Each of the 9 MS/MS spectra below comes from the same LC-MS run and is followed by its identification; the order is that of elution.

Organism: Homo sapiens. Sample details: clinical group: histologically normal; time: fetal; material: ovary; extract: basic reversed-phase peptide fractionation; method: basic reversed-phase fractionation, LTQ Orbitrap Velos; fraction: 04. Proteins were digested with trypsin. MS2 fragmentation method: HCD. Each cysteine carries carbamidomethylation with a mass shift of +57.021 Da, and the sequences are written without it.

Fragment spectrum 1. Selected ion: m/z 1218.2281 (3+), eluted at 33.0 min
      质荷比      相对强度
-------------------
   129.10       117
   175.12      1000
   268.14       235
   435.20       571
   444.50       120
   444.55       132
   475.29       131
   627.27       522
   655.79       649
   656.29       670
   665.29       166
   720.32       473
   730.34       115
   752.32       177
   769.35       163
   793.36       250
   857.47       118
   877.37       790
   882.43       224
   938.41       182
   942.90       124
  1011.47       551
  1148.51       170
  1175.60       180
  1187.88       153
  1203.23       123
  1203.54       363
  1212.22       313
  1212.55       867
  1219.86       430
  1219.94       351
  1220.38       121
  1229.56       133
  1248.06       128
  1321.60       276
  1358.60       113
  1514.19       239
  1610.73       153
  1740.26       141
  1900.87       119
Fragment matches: 175.12 = y1, 435.20 = y3, 665.29 = y5, 938.41 = y7, 655.79 = y10^2, 720.32 = y11^2, 877.37 = y14^2, 1148.51 = y19^2, 1212.55 = y20^2, 1248.06 = y21^2, 1321.60 = y22^2, 268.14 = b2, 627.27 = b5, 769.35 = b7, 882.43 = b8, 1011.47 = b9, 1203.54 = y20-H2O^2, 752.32 = b7-NH3, 1212.22 = p-H2O^3, 656.29 = y10^2 isotope
Proposed peptides:
1) (-17.03)-QRETEAALEFAQTQLAEQGEESRECLTEMER (0.99)
Formula: C149H238N44O59S2; Share of listed intensity explained: 72%; Protein's organism: Homo sapiens

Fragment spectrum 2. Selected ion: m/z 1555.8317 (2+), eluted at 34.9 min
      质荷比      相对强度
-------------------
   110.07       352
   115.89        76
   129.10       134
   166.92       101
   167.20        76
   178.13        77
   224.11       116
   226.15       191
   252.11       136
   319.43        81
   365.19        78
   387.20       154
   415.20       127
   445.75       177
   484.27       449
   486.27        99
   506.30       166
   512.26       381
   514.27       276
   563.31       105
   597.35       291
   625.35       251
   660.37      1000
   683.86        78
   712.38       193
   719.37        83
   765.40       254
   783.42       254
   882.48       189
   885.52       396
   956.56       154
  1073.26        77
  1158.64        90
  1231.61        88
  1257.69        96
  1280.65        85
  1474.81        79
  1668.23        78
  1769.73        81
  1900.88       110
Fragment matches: 506.30 = y4, 563.31 = y5, 660.37 = y6, 885.52 = y8, 956.56 = y9, 1158.64 = y11, 1257.69 = y12, 512.26 = b4, 625.35 = b5, 712.38 = b6, 783.42 = b7, 882.48 = b8, 129.10 = y1-H2O, 765.40 = b7-H2O, 1280.65 = b12-H2O, 484.27 = a4, 597.35 = a5, 224.11 = int(NH-CO), 226.15 = int(PK), 252.11 = int(NH), 365.19 = int(NHL), 415.20 = int(PGPY), 514.27 = int(PGPYV), 110.07 = imm. H
Proposed peptides:
1) LFNHLSAVSESIQALGWVAMAPKPGPYVK (0.90)
Formula: C145H224N36O38S; Share of listed intensity explained: 79%; Protein's organism: Homo sapiens

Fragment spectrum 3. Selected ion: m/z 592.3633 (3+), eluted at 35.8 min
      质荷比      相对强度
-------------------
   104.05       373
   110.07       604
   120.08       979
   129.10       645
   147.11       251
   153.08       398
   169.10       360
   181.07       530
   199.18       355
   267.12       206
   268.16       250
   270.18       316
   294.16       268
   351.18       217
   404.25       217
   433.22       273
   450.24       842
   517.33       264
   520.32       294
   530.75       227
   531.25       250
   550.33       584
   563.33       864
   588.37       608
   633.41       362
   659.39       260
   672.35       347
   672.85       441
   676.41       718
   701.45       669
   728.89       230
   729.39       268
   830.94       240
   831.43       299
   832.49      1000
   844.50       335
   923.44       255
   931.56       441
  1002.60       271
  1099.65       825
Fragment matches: 147.11 = y1, 404.25 = y3, 517.33 = y4, 588.37 = y5, 701.45 = y6, 832.49 = y7, 931.56 = y8, 1002.60 = y9, 1099.65 = y10, 550.33 = y10^2, 181.07 = b1, 294.16 = b2, 351.18 = b3, 450.24 = b4, 563.33 = b5, 676.41 = b6, 844.50 = b8, 129.10 = y1-H2O, 153.08 = a1, 169.10 = int(PA), 268.16 = int(PAV), 270.18 = int(LGV), 104.05 = imm. M, 110.07 = imm. H
Proposed peptides:
1) (+43.01)-HLGVILPAVMLALKEK (0.99)
Formula: C82H143N21O20S; Share of listed intensity explained: 69%; Protein's organism: Homo sapiens

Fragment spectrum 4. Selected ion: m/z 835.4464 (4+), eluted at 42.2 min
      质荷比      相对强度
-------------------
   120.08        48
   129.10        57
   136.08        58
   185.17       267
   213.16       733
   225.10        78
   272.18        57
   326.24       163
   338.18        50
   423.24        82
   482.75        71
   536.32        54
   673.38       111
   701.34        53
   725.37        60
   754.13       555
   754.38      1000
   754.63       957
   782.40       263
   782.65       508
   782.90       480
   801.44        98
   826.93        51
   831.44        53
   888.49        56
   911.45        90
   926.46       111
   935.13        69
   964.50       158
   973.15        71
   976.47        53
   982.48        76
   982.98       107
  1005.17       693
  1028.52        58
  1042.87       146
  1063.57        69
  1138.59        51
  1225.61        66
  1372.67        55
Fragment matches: 423.24 = y3, 536.32 = y4, 673.38 = y5, 801.44 = y6, 964.50 = y7, 482.75 = y7^2, 1063.57 = y8, 982.48 = y18^2, 911.45 = y24^3, 1005.17 = y27^3, 754.13 = y27^4, 1042.87 = y28^3, 782.40 = y28^4, 213.16 = b2, 326.24 = b3, 1138.59 = b22^2, 185.17 = a2, 225.10 = int(SH), 338.18 = int(LSH), 120.08 = imm. F, 136.08 = imm. Y, 754.38 = y27^4 isotope, 754.63 = y27^4 2nd isotope, 782.65 = y28^4 isotope, 782.90 = y28^4 2nd isotope, 982.98 = y18^2 isotope
Proposed peptides:
1) VLLPLAHFFLSHGEAAAVDSEAVYQHLFTR (0.90)
Formula: C156H232N40O42; Share of listed intensity explained: 89%; Protein's organism: Homo sapiens

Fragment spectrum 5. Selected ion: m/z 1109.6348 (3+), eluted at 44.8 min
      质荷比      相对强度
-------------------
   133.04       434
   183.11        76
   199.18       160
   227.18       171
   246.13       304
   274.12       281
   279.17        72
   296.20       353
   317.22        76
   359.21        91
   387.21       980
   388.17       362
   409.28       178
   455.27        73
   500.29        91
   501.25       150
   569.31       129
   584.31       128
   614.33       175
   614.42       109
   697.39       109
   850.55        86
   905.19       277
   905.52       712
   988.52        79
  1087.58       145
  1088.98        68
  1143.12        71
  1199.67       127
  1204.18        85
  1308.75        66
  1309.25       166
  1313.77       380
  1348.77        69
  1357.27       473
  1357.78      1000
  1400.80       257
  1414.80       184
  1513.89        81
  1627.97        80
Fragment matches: 317.22 = y3, 614.42 = y6, 850.55 = y8, 1313.77 = y12, 1400.80 = y13, 1513.89 = y14, 1308.75 = y23^2, 1357.27 = y24^2, 227.18 = b2, 387.21 = b3, 500.29 = b4, 614.33 = b5, 1348.77 = y24-NH3^2, 199.18 = a2, 359.21 = a3, 388.17 = int(CIN), 455.27 = int(PPLF), 501.25 = int(LCIN), 584.31 = int(PPLFE), 697.39 = int(PPLFEI), 133.04 = imm. C(cam), 1309.25 = y23^2 isotope, 1357.78 = y24^2 isotope
Proposed peptides:
1) LLCINPPLFEIYQVLLSPTQHHVALIGIK (0.90)
Formula: C157H252N38O39S; Share of listed intensity explained: 64%; Protein's organism: Homo sapiens

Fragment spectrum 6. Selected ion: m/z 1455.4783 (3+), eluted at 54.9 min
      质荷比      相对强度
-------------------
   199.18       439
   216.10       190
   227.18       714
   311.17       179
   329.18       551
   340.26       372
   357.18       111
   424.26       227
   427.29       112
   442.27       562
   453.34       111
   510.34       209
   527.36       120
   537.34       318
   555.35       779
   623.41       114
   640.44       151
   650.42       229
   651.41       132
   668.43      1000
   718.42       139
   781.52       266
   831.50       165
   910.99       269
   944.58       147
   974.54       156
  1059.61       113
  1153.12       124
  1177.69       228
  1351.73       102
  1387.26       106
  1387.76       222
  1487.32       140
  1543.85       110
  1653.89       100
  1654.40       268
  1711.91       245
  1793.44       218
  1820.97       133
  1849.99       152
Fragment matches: 510.34 = y4, 1177.69 = y10, 974.54 = y17^2, 227.18 = b2, 340.26 = b3, 427.29 = b4, 555.35 = b5, 668.43 = b6, 781.52 = b7, 944.58 = b8, 1059.61 = b9, 537.34 = b5-H2O, 650.42 = b6-H2O, 651.41 = b6-NH3, 199.18 = a2, 527.36 = a5, 640.44 = a6, 216.10 = int(SQ), 311.17 = int(ISQ-H2O), 329.18 = int(ISQ), 357.18 = int(INE), 442.27 = int(IISQ)
Proposed peptides:
1) LIISQLLYDGYISIANGLINEIKPQSVCAPSEQLLHLIK (0.90)
Formula: C199H327N49O58S; Share of listed intensity explained: 71%; Protein's organism: Homo sapiens

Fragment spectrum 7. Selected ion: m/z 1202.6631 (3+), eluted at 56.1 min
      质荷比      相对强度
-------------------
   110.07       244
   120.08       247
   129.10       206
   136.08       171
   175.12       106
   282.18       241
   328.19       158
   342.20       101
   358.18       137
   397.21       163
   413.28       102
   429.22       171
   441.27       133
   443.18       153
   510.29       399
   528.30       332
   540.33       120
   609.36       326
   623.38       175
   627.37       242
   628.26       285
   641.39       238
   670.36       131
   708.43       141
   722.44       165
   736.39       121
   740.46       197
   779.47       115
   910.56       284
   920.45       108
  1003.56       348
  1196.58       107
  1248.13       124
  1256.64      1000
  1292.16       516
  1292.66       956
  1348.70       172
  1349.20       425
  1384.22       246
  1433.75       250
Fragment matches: 736.39 = y6, 1256.64 = y22^2, 1292.16 = y23^2, 1348.70 = y24^2, 1384.22 = y25^2, 1433.75 = y26^2, 413.28 = b4, 528.30 = b5, 641.39 = b6, 740.46 = b7, 910.56 = b9, 129.10 = y1-H2O, 1248.13 = y22-NH3^2, 282.18 = b3-H2O, 510.29 = b5-H2O, 623.38 = b6-H2O, 722.44 = b7-H2O, 328.19 = int(VLD), 342.20 = int(LDL), 441.27 = int(VLDL), 136.08 = imm. Y, 1292.66 = y23^2 isotope, 1349.20 = y24^2 isotope
Proposed peptides:
1) LSVLDLVVALAPCADEAAISKLYSTIRPYLESK (0.90)
Formula: C163H269N39O50S; Share of listed intensity explained: 68%; Protein's organism: Homo sapiens

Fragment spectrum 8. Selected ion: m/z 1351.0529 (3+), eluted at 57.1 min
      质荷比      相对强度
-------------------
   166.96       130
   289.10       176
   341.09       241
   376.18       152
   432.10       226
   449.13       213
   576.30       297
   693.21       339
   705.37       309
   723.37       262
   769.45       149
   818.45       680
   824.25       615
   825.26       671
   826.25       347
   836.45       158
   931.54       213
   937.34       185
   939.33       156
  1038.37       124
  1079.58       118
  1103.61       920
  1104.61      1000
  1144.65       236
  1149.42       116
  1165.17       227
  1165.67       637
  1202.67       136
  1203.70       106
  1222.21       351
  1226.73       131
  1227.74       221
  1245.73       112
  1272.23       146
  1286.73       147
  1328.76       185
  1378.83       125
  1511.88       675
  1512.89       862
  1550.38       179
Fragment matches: 376.18 = y3, 576.30 = y5, 723.37 = y6, 836.45 = y7, 1103.61 = y10, 1202.67 = y11, 1511.88 = y14, 1165.17 = y22^2, 289.10 = b2, 449.13 = b3, 705.37 = y6-H2O, 818.45 = y7-H2O, 432.10 = b3-NH3, 693.21 = b5-NH3, 824.25 = b6-NH3, 937.34 = b7-NH3, 1038.37 = b8-NH3, 1104.61 = y10 isotope, 1512.89 = y14 isotope
Proposed peptides:
1) QCCFNMLTELVNVLPGALTQHIPVLVPGIIFSLNDK (0.90)
Formula: C183H296N46O51S3; Share of listed intensity explained: 62%; Protein's organism: Homo sapiens

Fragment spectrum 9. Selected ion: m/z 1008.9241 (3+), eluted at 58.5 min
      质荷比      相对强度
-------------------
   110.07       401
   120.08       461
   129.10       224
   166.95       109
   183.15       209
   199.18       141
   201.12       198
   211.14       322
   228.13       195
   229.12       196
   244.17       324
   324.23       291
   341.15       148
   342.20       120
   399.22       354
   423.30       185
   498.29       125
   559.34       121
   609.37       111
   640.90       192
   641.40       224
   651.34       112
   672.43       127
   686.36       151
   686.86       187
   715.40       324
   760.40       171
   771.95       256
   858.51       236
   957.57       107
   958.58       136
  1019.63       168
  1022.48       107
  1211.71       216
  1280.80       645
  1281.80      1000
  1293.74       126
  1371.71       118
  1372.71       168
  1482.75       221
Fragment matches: 244.17 = y2, 559.34 = y5, 672.43 = y6, 858.51 = y7, 1280.80 = y11, 640.90 = y11^2, 229.12 = b2, 342.20 = b3, 399.22 = b4, 498.29 = b5, 1371.71 = b15, 686.36 = b15^2, 129.10 = y1-H2O, 201.12 = a2, 228.13 = int(GVA), 324.23 = int(LIP), 423.30 = int(PLLV), 609.37 = int(PLLVW), 120.08 = imm. F, 641.40 = y11^2 isotope, 686.86 = b15^2 isotope, 1281.80 = y11 isotope, 1372.71 = b15 isotope
Proposed peptides:
1) DIIGVAETGSGKTAAFLIPLLVWITTLPK (0.90)
Formula: C143H234N32O39; Share of listed intensity explained: 65%; Protein's organism: Homo sapiens